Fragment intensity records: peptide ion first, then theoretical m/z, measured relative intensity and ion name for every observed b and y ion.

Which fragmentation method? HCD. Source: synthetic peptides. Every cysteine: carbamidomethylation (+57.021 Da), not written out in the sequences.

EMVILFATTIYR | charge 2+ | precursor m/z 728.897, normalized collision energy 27
175.119, 30 <y1>
261.090, 390 <b2>
338.182, 60 <y2>
360.159, 480 <b3>
451.266, 40 <y3>
473.243, 240 <b4>
552.314, 100 <y4>
586.327, 90 <b5>
653.362, 210 <y5>
724.399, 450 <y6>
733.395, 30 <b6>
804.432, 20 <b7>
871.467, 999 <y7>
984.551, 699 <y8>
1097.635, 390 <y9>
1196.704, 110 <y10>

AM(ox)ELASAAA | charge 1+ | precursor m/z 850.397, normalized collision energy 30
219.080, 390 <b2>
348.122, 999 <b3>
461.206, 599 <b4>
532.244, 350 <b5>
619.276, 140 <b6>
690.313, 190 <b7>
761.350, 90 <b8>

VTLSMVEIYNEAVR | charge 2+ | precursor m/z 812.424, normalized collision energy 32
175.119, 100 <y1>
201.123, 230 <b2>
274.187, 40 <y2>
314.207, 20 <b3>
345.224, 90 <y3>
401.239, 90 <b4>
474.267, 60 <y4>
497.254, 20 <y8²⁺>
532.280, 80 <b5>
588.310, 160 <y5>
631.348, 30 <b6>
751.373, 549 <y6>
760.391, 20 <b7>
864.457, 430 <y7>
993.500, 999 <y8>
1092.568, 749 <y9>
1223.609, 320 <y10>
1310.641, 470 <y11>
1423.725, 110 <y12>

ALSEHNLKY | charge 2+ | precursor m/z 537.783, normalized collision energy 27
182.081, 589 <y1>
185.128, 460 <b2>
272.160, 90 <b3>
310.176, 240 <y2>
337.685, 30 <y5²⁺>
383.198, 50 <b7²⁺>
401.203, 20 <b4>
402.206, 20 <y6²⁺>
423.260, 40 <y3>
445.722, 709 <y7²⁺>
447.246, 450 <b8²⁺>
502.264, 320 <y8²⁺>
652.305, 190 <b6>
674.362, 240 <y5>
765.389, 739 <b7>
803.405, 110 <y6>
890.437, 999 <y7>
1003.521, 30 <y8>

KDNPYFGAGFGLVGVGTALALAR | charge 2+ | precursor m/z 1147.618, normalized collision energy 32
175.119, 350 <y1>
244.129, 100 <b2>
246.156, 170 <y2>
358.172, 519 <b3>
359.240, 190 <y3>
430.277, 230 <y4>
455.225, 40 <b4>
543.361, 90 <y5>
614.398, 130 <y6>
618.288, 300 <b5>
712.354, 50 <b14²⁺>
715.446, 90 <y7>
765.357, 529 <b6>
772.468, 619 <y8>
822.378, 130 <b7>
871.536, 160 <y9>
893.415, 310 <b8>
928.557, 999 <y10>
950.437, 110 <b9>
969.036, 190 <y20²⁺>
1026.057, 40 <y21²⁺>
1027.626, 549 <y11>
1097.505, 150 <b10>
1140.710, 180 <y12>
1154.526, 70 <b11>
1197.731, 639 <y13>
1267.611, 80 <b12>
1344.800, 240 <y14>
1366.679, 90 <b13>
1401.821, 559 <y15>
1472.858, 180 <y16>
1522.769, 40 <b15>
1529.880, 500 <y17>
1676.948, 100 <y18>

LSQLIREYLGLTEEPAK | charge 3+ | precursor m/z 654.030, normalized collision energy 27
147.113, 70 <y1>
201.123, 190 <b2>
218.150, 20 <y2>
315.203, 280 <y3>
329.182, 90 <b3>
337.671, 70 <y6²⁺>
356.229, 30 <b6²⁺>
394.213, 60 <y7²⁺>
420.751, 70 <b7²⁺>
442.266, 70 <b4>
444.245, 100 <y4>
479.266, 40 <y9²⁺>
502.282, 120 <b8²⁺>
555.350, 10 <b5>
558.824, 50 <b9²⁺>
573.288, 170 <y5>
587.335, 80 <b10²⁺>
643.877, 10 <b11²⁺>
674.336, 599 <y6>
694.401, 20 <b12²⁺>
703.370, 200 <y12²⁺>
711.451, 30 <b6>
759.912, 410 <y13²⁺>
787.420, 160 <y7>
816.454, 529 <y14²⁺>
840.494, 150 <b7>
844.441, 999 <y8>
871.970, 110 <b15²⁺>
880.483, 709 <y15²⁺>
923.999, 709 <y16²⁺>
957.525, 200 <y9>
1003.557, 360 <b8>
1116.641, 130 <b9>
1173.663, 220 <b10>
1249.631, 20 <y11>
1286.747, 30 <b11>

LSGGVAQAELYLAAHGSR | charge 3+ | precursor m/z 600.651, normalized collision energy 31
175.119, 187 <y1>
201.123, 375 <b2>
228.619, 62 <y4²⁺>
258.145, 42 <b3>
262.151, 83 <y2>
264.138, 62 <y5²⁺>
299.656, 62 <y6²⁺>
315.166, 166 <b4>
319.172, 333 <y3>
356.198, 62 <y7²⁺>
414.235, 104 <b5>
437.730, 146 <y8²⁺>
456.231, 479 <y4>
494.272, 104 <y9²⁺>
527.268, 603 <y5>
558.793, 187 <y10²⁺>
594.312, 541 <y11²⁺>
598.306, 999 <y6>
658.341, 354 <y12²⁺>
693.860, 853 <y13²⁺>
711.390, 853 <y7>
743.394, 125 <y14²⁺>
771.905, 104 <y15²⁺>
800.416, 395 <y16²⁺>
813.410, 104 <b9>
843.932, 458 <y17²⁺>
874.453, 937 <y8>
926.494, 83 <b10>
987.537, 624 <y9>
1089.557, 42 <b11>
1116.580, 583 <y10>
1187.617, 645 <y11>
1315.675, 166 <y12>
1386.712, 146 <y13>

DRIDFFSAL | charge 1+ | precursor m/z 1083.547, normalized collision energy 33
203.139, 20 <y2>
272.135, 160 <b2>
385.219, 160 <b3>
437.239, 20 <y4>
500.246, 999 <b4>
584.308, 20 <y5>
647.315, 110 <b5>
794.383, 70 <b6>
812.419, 10 <y7>
881.415, 80 <b7>
952.452, 120 <b8>
968.520, 779 <y8>

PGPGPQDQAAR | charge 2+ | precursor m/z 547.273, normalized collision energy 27
155.081, 50 <b2>
175.119, 20 <y1>
309.156, 50 <b4>
393.199, 70 <y7²⁺>
421.709, 30 <y8²⁺>
445.252, 80 <y4>
470.236, 999 <y9²⁺>
498.746, 360 <y10²⁺>
560.279, 20 <y5>
649.294, 50 <b7>
785.390, 110 <y7>
842.411, 60 <y8>
919.427, 20 <b10>
939.464, 40 <y9>
996.486, 60 <y10>

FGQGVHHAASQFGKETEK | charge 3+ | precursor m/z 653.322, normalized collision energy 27
147.113, 340 <y1>
205.097, 140 <b2>
333.156, 120 <b3>
417.704, 120 <b8²⁺>
453.222, 360 <b9²⁺>
496.738, 100 <b10²⁺>
527.264, 80 <y9²⁺>
560.768, 470 <b11²⁺>
598.301, 100 <y11²⁺>
626.305, 120 <b6>
634.302, 130 <b12²⁺>
666.831, 390 <y12²⁺>
691.362, 420 <y6>
735.360, 689 <y13²⁺>
791.381, 350 <b15²⁺>
813.405, 999 <y15²⁺>
838.430, 480 <y7>
841.905, 90 <b16²⁺>
877.434, 140 <y16²⁺>
905.438, 110 <b9>
905.945, 430 <y17²⁺>
906.427, 989 <b17²⁺>
1053.521, 110 <y9>

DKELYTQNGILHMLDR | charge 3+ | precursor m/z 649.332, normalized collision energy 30
175.119, 220 <y1>
244.129, 180 <b2>
290.146, 100 <y2>
336.168, 120 <y5²⁺>
373.172, 210 <b3>
375.687, 50 <b6²⁺>
392.710, 70 <y6²⁺>
403.230, 70 <y3>
449.252, 809 <y7²⁺>
486.256, 100 <b4>
525.249, 40 <b9²⁺>
534.270, 290 <y4>
534.785, 60 <y9²⁺>
598.814, 80 <y10²⁺>
649.319, 320 <b5>
649.338, 999 <y11²⁺>
671.329, 310 <y5>
706.862, 20 <b12²⁺>
730.869, 390 <y12²⁺>
750.367, 829 <b6>
784.413, 320 <y6>
787.411, 300 <y13²⁺>
851.933, 250 <y14²⁺>
878.425, 300 <b7>
886.438, 20 <b15²⁺>
897.497, 719 <y7>
954.519, 120 <y8>
992.468, 80 <b8>
1049.490, 50 <b9>
1068.562, 150 <y9>
1162.574, 30 <b10>
1196.620, 50 <y10>
1297.668, 40 <y11>

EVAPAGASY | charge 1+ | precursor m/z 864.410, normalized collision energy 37
182.081, 263 <y1>
229.118, 456 <b2>
269.113, 999 <y2>
300.155, 175 <b3>
340.150, 70 <y3>
397.172, 35 <y4>
397.208, 53 <b4>
468.209, 88 <y5>
525.267, 105 <b6>
565.262, 701 <y6>
596.304, 35 <b7>
636.299, 88 <y7>